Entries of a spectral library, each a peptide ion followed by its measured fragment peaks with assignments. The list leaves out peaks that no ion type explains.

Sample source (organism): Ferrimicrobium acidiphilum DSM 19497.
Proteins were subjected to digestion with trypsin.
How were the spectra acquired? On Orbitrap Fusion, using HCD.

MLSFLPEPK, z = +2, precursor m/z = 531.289
104.053	103	imm(M)
173.129	201	int LS-CO
201.124	85	int LS
217.137	623	a2
244.166	196	y2
245.132	212	b2
332.166	63	b3
470.262	357	y4
583.346	129	y5
730.413	161	y6
817.448	999	y7
930.535	182	y8
Match confidence: confident

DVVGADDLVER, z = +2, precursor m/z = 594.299
187.107	278	a2
215.103	361	b2
228.134	41	int VGA
314.170	44	b3
403.230	38	y3
487.252	185	y9++
516.316	62	y4
631.346	54	y5
746.371	161	y6
817.406	196	y7
874.428	999	y8
973.497	361	y9
Match confidence: confident